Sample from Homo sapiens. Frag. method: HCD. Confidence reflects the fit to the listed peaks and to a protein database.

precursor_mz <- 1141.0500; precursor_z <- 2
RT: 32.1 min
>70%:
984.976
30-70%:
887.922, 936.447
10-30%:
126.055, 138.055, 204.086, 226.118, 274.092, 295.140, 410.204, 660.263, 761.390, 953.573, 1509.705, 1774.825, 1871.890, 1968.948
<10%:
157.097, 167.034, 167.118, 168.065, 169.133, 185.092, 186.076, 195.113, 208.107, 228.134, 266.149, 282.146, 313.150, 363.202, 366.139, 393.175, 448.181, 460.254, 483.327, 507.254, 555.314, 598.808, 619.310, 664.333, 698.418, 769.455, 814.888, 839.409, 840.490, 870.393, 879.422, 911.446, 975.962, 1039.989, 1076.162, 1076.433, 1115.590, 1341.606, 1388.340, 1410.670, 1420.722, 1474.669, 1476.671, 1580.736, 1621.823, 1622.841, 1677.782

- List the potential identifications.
  SPQPPPPAPAPARDELPDWNE
ID confidence: 99%

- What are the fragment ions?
  a2 at 157.097, int PP-CO at 167.118, b2 at 185.092, int PP at 195.113, int PQ at 226.118, int PPA at 266.149, b3-H2O at 295.140, b3 at 313.150, int PPPA at 363.202, b4-NH3 at 393.175, b4 at 410.204, y3 at 448.181, int PPPPA at 460.254, b5 at 507.254, y5 at 660.263, y16++ at 887.922, y17++ at 936.447, y18-H2O++ at 975.962, y18++ at 984.976, y19-H2O++ at 1039.989, y11 at 1341.606, y13 at 1509.705, y14 at 1580.736, b16 at 1621.823, y15 at 1677.782, y16 at 1774.825, y17 at 1871.890, y18 at 1968.948